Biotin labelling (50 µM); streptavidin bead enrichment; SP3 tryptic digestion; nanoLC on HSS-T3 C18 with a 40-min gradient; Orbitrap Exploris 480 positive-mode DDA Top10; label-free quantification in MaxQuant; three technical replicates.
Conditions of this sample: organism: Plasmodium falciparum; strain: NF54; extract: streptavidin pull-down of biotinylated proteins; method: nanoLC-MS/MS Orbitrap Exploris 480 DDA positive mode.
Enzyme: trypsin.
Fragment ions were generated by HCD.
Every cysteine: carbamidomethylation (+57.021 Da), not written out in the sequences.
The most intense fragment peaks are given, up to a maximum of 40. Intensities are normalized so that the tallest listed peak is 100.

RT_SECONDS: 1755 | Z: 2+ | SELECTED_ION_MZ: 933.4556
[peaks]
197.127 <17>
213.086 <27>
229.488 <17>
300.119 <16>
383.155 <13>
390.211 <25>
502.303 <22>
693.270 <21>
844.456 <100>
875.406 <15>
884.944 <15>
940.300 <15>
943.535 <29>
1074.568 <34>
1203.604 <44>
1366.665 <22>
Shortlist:
1. VPDSTYEMVGGLDQQVK: very likely
Mods: none; Chemical formula: C80H128N20O29S; Explained intensity: 75%; Bonds covered: 7 of 16; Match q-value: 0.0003; Residues whose order the peaks leave open: V1-P2, D3-T5, G10-D13, Q14-K17
What each peak is: 197.127 = b2; 213.086 = internal-PD; 300.119 = internal-PDS; 502.303 = y4; 844.456 = y8; 875.406 = y16-NH3 2+; 943.535 = y9; 1074.568 = y10; 1203.604 = y11; 1366.665 = y12